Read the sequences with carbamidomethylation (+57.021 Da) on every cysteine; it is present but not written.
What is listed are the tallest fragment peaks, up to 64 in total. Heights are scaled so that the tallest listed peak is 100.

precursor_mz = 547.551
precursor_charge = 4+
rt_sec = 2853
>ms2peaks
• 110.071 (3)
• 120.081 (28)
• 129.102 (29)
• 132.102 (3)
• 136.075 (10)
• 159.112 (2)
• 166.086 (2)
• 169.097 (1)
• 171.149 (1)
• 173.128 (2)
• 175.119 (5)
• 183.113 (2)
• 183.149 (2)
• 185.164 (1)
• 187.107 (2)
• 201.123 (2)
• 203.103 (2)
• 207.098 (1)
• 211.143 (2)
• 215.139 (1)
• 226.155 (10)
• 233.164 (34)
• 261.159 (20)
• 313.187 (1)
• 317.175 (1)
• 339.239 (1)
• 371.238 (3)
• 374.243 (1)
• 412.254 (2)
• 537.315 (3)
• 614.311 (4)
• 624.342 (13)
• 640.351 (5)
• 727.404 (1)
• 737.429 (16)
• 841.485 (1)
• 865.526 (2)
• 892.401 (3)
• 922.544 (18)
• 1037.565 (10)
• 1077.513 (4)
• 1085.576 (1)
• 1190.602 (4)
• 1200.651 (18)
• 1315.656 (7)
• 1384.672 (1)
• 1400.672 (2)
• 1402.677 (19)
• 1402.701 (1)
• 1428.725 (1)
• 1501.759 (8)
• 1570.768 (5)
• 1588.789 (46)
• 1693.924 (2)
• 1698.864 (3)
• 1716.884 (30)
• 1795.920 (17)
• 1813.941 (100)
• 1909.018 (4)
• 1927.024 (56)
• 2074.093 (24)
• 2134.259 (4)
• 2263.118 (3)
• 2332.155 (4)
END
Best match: LFLPKSVSDYDGKLSSFKR
Reliability: confident
Alternatives: -
Mods: none
Calculated monoisotopic mass: 2186.1736 Da
Intensity explained: 81%
Organism: Mus musculus
Observed mass: 2186.175 Da
Order not fixed by the main ion series: D9-Y10, S16-K18
Fragment annotation: y1 = 175.119 | y4 = 537.315 | y5 = 624.342 | y6 = 737.429 | y7 = 865.526 | y8 = 922.544 | y9 = 1037.565 | y11 = 1315.656 | y12 = 1402.701 | y13 = 1501.759 | y14 = 1588.789 | y15 = 1716.884 | y16 = 1813.941 | y17 = 1927.024 | y18 = 2074.093 | b2 = 261.159 | b3 = 374.243 | y12-H2O = 1384.672 | y14-H2O = 1570.768 | y15-H2O = 1698.864 | y16-H2O = 1795.920 | y17-H2O = 1909.018 | a2 = 233.164 | internal SV-CO = 159.112 | internal SV-H2O = 169.097 | internal LS-CO = 173.128 | internal LS-H2O = 183.113 | internal LP-CO = 183.149 | internal SV = 187.107 | internal LS = 201.123 | internal LP = 211.143 | internal PK = 226.155 | internal PKS = 313.187 | internal LPK = 339.239 | internal PKSV = 412.254 | internal PKSVSD = 614.311 | F immonium = 120.081 | Y immonium = 136.075

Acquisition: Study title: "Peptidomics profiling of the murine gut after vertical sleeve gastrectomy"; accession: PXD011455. Origin (species): Mus musculus. Experimental condition: extract: 80% acetonitrile supernatant, HLB solid phase extraction, reduced and alkylated peptides. Data were acquired on peptides that had not been treated with a protease. Instrument: Q Exactive.